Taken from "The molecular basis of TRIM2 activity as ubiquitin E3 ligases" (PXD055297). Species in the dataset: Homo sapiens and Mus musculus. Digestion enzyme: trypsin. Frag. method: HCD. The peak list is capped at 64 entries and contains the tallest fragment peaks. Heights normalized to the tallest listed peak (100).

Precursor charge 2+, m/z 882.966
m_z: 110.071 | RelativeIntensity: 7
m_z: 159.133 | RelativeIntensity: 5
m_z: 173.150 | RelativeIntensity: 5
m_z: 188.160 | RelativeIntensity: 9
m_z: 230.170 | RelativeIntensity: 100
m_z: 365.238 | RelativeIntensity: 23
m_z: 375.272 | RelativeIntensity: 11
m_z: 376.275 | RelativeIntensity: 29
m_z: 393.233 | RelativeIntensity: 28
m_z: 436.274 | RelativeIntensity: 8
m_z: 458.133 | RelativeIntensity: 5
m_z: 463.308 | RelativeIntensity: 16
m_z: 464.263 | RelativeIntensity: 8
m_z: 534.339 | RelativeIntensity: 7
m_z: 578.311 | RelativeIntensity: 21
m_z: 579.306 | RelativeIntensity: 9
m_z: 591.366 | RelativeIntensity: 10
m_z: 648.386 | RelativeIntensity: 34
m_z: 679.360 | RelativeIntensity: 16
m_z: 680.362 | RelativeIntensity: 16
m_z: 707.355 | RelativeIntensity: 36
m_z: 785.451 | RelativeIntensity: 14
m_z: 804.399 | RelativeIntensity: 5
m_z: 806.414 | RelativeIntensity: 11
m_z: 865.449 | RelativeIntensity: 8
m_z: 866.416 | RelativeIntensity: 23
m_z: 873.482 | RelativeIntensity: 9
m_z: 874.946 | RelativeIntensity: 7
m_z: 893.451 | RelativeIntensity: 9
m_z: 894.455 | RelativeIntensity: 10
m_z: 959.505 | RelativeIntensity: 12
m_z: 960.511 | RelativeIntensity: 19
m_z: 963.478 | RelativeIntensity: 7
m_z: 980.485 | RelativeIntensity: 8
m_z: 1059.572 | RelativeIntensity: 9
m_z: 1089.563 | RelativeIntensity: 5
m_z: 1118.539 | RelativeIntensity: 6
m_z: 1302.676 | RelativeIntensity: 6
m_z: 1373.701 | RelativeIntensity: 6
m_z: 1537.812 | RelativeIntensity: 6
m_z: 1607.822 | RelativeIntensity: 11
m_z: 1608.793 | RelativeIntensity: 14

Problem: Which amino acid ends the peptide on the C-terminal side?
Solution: It is lysine (K).

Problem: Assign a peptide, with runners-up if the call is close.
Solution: (+229.16)-YANEVSSHGGASK(+229.16)
Match probability: 0.99
Lower-ranked matches: none

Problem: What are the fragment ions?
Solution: 230.170 = whole tag | 707.355 = b4 | 648.386 = y5 | 376.275 = y1 | 393.233 = b1 | 365.238 = a1 | 578.311 = b3 | 463.308 = y2 | 679.360 = a4 | 785.451 = y6 | 959.505 = y8 | 806.414 = b5 | 591.366 = y4 | 894.455 = b6 13C | 893.451 = b6 | 464.263 = b2 | 436.274 = a2 | 980.485 = b7 | 534.339 = y3 | 110.071 = immonium H

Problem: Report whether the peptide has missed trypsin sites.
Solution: None present.

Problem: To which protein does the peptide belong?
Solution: Signal recognition particle subunit SRP68 (Srp68, Q8BMA6, Mus musculus), residues 491 to 503.

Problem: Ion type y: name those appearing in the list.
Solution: y1, y2, y3, y4, y5, y6 and y8.

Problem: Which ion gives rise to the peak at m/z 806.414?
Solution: The peak at m/z 806.414 is assigned to b5, which represents the first 5 residues (YANEV), charge 1+.